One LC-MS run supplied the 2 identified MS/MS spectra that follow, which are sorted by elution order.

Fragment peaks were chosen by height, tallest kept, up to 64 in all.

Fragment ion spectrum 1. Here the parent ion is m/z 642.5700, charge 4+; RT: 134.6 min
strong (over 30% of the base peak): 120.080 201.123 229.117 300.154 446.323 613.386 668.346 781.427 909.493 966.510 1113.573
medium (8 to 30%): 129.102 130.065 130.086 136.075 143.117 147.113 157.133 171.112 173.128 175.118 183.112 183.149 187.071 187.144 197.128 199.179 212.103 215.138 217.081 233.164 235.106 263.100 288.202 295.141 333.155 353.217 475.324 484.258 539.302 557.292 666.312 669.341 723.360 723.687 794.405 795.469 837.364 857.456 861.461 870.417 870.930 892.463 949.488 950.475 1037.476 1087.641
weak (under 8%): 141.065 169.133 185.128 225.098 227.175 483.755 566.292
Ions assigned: F immonium = 120.080 | int AV-CO = 143.117 | int AV = 171.112 | y1 = 175.118 | int DA = 187.071 | a2 = 201.123 | int SE = 217.081 | int HS = 225.098 | b2 = 229.117 | y2 = 288.202 | b3 = 300.154 | int FGQ = 333.155 | y8 2+ = 483.755 | y8 2+ 13C = 484.258 | y4 = 539.302 | y9 2+ = 557.292 | y5 = 668.346 | y19 3+ = 723.360 | y6 = 781.427 | y15 2+ = 870.417 | y7-NH3 = 892.463 | y7 = 909.493 | y8-NH3 = 949.488 | y8 = 966.510 | y9 = 1113.573
ID: LDAVSEVLHSESSVFGQIENHLR selected as M+1 (high)
Explained intensity: 54%; Protein match: DNA mismatch repair protein Msh3 (MSH3, P20585); Precursor neutral mass: 2566.251 Da (M+1 peak)

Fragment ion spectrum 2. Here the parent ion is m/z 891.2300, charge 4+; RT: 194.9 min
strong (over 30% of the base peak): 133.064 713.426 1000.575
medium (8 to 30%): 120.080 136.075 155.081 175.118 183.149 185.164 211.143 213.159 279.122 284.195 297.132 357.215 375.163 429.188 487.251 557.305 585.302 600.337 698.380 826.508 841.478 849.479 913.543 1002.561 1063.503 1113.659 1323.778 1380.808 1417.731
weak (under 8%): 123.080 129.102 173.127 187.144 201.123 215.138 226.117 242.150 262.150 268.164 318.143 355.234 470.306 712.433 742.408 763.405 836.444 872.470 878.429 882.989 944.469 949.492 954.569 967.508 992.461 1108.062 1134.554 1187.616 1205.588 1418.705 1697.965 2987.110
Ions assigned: F immonium = 120.080 | Y immonium = 136.075 | int PG = 155.081 | int IS-CO = 173.127 | y1 = 175.118 | int PL-CO = 183.149 | int LV-CO = 185.164 | int IS = 201.123 | int PL = 211.143 | int LV = 213.159 | int PQ = 226.117 | int QL = 242.150 | y2 = 262.150 | int GPI = 268.164 | int LVA = 284.195 | int PGY = 318.143 | int QLL = 355.234 | y6 2+ = 357.215 | int PGYG = 375.163 | y4-H2O = 470.306 | int PLFE = 487.251 | int PGYGPI = 585.302 | int PLFEL = 600.337 | y6 = 713.426 | y7 = 826.508 | y16 2+ = 849.479 | y8 = 913.543 | y9 = 1000.575 | y10 = 1113.659 | y12 = 1323.778 | y13 = 1380.808 | y16 = 1697.965
ID: (+42.01)-NYKLVAAPLFELYDNAPGYGPIISSLPQLLSR (high)
Explained intensity: 66%; Protein match: Cleavage and polyadenylation specificity factor subunit 5 (NUDT21, O43809); Precursor neutral mass: 3560.891 Da

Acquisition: This one is from Homo sapiens. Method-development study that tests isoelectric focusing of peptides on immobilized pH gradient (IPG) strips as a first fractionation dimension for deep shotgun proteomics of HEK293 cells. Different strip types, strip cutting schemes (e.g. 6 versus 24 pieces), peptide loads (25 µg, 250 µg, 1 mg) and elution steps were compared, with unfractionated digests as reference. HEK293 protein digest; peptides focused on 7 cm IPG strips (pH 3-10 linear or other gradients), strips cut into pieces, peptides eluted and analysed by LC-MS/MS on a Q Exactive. Recorded for this sample: run type: fraction series; strain: HEK293; material: cells; dose: 1 mg peptide; fraction: 02. The protease used was trypsin. Fragmentation was carried out by HCD.